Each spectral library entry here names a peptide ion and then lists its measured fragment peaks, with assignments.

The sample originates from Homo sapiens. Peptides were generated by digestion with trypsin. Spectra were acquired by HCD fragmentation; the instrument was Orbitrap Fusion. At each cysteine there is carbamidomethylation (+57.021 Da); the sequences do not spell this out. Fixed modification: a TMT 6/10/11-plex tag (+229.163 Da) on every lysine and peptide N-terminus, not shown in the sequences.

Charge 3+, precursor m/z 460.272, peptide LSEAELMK
<pre>
> 120.080; 8
> 136.075; 4
> 143.118; 18
> 158.056; 9
> 158.092; 12
> 169.133; 5
> 171.112; 15
> 175.118; 100
> 197.128; 3
> 215.102; 3
> 215.138; 3
> 217.137; 3
> 226.257; 7
> 226.287; 5
> 230.113; 5
> 230.170; 28 [cleaved tag]
> 255.108; 4
> 273.119; 46
> 286.139; 6
> 290.146; 5
> 315.259; 6 [a1]
> 329.225; 3
> 343.253; 13 [b1]
> 372.187; 5
> 375.271; 3
> 376.275; 68 [y1]
> 425.215; 6
> 426.202; 3
> 430.286; 10 [b2]
> 443.224; 14
> 507.315; 61 [y2]
> 531.332; 9 [a3]
> 541.316; 3 [b3-H2O]
> 559.327; 44 [b3]
> 602.369; 6 [a4]
> 620.401; 12 [y3]
> 630.364; 36 [b4]
> 731.412; 19 [a5]
> 759.407; 43 [b5]
> 872.492; 3 [b6]
</pre>
Confidence: confident